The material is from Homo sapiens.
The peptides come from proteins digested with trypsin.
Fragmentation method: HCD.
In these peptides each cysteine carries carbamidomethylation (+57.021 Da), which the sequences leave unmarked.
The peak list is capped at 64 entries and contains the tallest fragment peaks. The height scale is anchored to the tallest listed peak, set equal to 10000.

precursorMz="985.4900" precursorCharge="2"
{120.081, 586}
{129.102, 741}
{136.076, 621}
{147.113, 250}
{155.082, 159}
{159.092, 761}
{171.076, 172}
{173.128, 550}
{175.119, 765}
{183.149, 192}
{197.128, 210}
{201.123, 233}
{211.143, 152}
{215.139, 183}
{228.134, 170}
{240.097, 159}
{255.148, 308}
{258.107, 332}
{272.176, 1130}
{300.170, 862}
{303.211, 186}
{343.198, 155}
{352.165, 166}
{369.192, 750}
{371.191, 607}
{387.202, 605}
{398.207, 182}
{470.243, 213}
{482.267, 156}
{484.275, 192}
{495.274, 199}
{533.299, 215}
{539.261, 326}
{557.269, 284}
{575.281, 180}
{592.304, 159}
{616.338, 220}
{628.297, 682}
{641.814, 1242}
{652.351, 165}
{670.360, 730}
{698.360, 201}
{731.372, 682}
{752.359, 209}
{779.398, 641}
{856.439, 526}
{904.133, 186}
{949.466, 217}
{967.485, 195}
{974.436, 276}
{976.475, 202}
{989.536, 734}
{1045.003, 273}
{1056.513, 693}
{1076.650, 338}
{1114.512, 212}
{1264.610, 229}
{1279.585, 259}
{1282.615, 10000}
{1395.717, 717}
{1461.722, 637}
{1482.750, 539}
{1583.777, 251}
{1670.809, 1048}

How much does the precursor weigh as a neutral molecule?
1968.965 Da, the result of (m/z minus 1.00728) times 2.

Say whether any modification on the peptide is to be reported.
Yes, the peptide has deamidation on Q10.

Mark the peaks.
mz,ion
159.092,imm(W)
173.128,internal LS-CO
175.119,y1
183.149,internal IP-CO
201.123,internal LS
211.143,internal IP
272.176,a2
300.170,b2
369.192,b3-H2O
387.202,b3
470.243,b4-H2O
533.299,y5
557.269,b5-H2O
575.281,b5
641.814,y11 2+
652.351,y6-H2O
670.360,y6
698.360,y12 2+
856.439,y7
967.485,b9-H2O
976.475,parent-H2O 2+
1056.513,y9
1264.610,y11-H2O
1282.615,y11
1395.717,y12
1482.750,y13
1583.777,y14
1670.809,y15

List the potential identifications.
WLSTSIPEAQ(+0.98)WHSSLAR, probability 99%

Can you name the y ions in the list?
y1, y5, y6, y7, y9, y11, y12, y13, y14 and y15.